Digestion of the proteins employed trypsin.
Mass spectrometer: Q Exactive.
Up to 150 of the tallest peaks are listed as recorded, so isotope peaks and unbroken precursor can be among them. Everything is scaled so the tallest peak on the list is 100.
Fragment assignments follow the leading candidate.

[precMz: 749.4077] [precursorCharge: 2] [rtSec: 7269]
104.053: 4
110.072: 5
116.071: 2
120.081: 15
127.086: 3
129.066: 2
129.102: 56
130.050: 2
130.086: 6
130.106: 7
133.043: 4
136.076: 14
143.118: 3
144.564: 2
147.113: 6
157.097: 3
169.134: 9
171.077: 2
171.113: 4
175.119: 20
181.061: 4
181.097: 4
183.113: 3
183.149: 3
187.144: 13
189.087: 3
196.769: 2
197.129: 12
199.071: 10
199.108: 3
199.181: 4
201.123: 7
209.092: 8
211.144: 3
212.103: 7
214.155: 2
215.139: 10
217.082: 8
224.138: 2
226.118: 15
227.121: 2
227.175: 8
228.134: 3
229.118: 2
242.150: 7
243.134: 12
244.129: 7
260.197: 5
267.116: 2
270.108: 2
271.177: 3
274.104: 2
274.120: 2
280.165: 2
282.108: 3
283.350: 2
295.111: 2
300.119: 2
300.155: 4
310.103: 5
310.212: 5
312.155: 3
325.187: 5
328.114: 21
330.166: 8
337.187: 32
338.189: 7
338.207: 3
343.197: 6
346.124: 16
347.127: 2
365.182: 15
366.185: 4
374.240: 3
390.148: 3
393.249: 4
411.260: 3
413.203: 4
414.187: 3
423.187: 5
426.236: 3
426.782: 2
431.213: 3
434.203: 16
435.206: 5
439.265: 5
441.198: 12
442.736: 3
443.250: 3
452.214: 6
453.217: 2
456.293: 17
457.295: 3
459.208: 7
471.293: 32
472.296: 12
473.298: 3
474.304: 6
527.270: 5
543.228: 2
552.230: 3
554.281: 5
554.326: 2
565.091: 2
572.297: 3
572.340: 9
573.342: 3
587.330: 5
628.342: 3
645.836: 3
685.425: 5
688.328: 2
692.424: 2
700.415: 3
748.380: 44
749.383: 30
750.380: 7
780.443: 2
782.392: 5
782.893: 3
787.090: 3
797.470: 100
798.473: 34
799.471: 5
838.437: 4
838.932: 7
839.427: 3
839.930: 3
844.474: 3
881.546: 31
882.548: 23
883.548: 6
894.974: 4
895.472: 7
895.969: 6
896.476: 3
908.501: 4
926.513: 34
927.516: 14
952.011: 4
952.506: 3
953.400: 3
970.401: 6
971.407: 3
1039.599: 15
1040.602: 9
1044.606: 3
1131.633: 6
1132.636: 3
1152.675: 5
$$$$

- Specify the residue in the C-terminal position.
  Arginine (R).

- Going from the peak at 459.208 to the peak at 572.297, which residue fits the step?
  Gap: 113.089 | Match: leucine or isoleucine (L/I) | Residue mass: 113.084

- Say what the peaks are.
  175.119 [y1 +R]; 456.293 [y4 +PAI]; 587.330 [y5 +M]; 700.415 [y6 +L]; 797.470 [y7 +P]; 926.513 [y8 +E]; 1039.599 [y9 +L]; 1152.675 [y10 +L]; 217.082 [b2 +ES]; 346.124 [b3 +E]; 459.208 [b4 +L]; 572.297 [b5 +L]; 271.177 [y2-17]; 439.265 [y4-17]; 780.443 [y7-17]; 908.501 [y8-18]; 199.071 [b2-18]; 328.114 [b3-18]; 441.198 [b4-18]; 554.281 [b5-18]; 189.087 [a2]; 431.213 [a4]; 312.155 [internal SEL-18]; 330.166 [internal SEL]; 443.250 [internal SELL]; 104.053 [imm. M]; 347.127 [b3 M+1]; 457.295 [y4 M+1]; 798.473 [y7 M+1]; 799.471 [y7 M+2]; 927.516 [y8 M+1]; 1040.602 [y9 M+1]

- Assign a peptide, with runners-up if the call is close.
  - ESELLEPLMPAIR [probable]

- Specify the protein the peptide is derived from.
  Coatomer subunit beta (copb1, A0A8C4H7M8), residues 129 to 141.